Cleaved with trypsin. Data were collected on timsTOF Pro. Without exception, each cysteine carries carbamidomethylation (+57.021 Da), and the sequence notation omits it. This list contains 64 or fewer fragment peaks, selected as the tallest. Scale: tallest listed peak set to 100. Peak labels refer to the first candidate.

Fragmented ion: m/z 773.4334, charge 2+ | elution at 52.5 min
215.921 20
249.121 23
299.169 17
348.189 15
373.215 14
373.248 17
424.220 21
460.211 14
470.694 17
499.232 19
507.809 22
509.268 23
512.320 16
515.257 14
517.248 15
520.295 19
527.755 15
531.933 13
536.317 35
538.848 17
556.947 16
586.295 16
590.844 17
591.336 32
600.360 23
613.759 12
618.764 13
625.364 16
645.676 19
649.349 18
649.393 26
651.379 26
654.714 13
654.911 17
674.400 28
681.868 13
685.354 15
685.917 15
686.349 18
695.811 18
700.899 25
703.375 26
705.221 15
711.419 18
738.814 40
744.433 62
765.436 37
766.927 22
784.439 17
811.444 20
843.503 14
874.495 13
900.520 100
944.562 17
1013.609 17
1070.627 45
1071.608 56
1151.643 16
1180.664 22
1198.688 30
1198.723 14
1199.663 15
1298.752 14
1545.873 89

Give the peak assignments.
y7+ at 744.43, y8+ +V at 843.50, y9+ +G at 900.52, y10+ +L at 1013.61, y11+ +G at 1070.63, y12+ +Q at 1198.69, b2+ +TF at 249.12, b3+ +V at 348.19, b7+ at 703.38, y12-H2O+ at 1180.66, y12-H2O++ at 590.84, y12-NH3++ at 591.34, b5-H2O+ at 515.26, b7-H2O+ at 685.35, b7-NH3+ at 686.35, b8-H2O+ at 784.44, parent+ at 1545.87, int QGL at 299.17

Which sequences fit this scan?
1) TFVQGLGVAGDVVRK, probability 99%